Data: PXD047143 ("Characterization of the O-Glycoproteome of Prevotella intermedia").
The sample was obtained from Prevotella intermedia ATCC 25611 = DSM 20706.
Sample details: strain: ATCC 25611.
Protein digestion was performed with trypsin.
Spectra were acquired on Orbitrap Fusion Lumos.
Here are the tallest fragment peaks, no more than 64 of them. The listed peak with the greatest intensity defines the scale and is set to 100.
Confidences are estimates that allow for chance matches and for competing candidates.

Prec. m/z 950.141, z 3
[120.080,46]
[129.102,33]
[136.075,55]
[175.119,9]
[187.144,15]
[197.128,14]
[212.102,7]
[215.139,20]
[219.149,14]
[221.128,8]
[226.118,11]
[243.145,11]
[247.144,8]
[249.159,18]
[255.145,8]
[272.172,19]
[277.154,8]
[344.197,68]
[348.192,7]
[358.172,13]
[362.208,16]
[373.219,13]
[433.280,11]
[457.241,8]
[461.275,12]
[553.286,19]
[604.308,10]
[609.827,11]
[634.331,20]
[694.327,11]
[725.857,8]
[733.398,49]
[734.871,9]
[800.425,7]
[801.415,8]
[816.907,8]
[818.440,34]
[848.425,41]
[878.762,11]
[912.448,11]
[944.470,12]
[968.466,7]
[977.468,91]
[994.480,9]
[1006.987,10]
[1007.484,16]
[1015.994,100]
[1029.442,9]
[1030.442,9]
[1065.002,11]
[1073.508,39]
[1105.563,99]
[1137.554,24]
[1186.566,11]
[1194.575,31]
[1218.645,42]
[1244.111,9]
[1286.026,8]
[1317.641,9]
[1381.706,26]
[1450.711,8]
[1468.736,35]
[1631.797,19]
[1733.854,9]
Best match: LTFVNKDPNSTYSYIKEDVNFTPR 0.99
PTMs: none
Molecular formula: C129H194N32O41
Intensity explained: 88%
Bond coverage: 19 of 23
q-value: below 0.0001
Peak identities: 120.08 Imm-F, 136.08 Imm-Y, 175.12 y1, 187.14 a2, 197.13 b2-H2O, 212.10 internal PN, 215.14 b2, 219.15 internal FV-CO, 243.15 internal NK, 247.14 internal FV, 249.16 internal YI-CO, 255.15 y2-NH3, 272.17 y2, 277.15 internal YI, 344.20 b3-H2O, 348.19 internal TFV, 358.17 internal NKD, 362.21 b3, 373.22 y3, 433.28 a4, 457.24 internal VNKD, 461.28 b4, 553.29 y9²⁺, 609.83 y10²⁺, 634.33 y5, 733.40 y6, 734.87 y12²⁺, 800.43 b7-H2O, 801.42 b7-NH3, 818.44 b7, 848.43 y7, 878.76 y22³⁺, 912.45 y23³⁺, 944.47 parent-NH3³⁺, 977.47 y8, 1006.99 y17-H2O²⁺, 1007.48 y17-NH3²⁺, 1015.99 y17²⁺, 1065.00 y18-NH3²⁺, 1073.51 y18²⁺, 1105.56 y9, 1137.55 y19²⁺, 1194.58 y20²⁺, 1218.65 y10, 1244.11 y21²⁺, 1317.64 y22²⁺, 1381.71 y11, 1468.74 y12, 1631.80 y13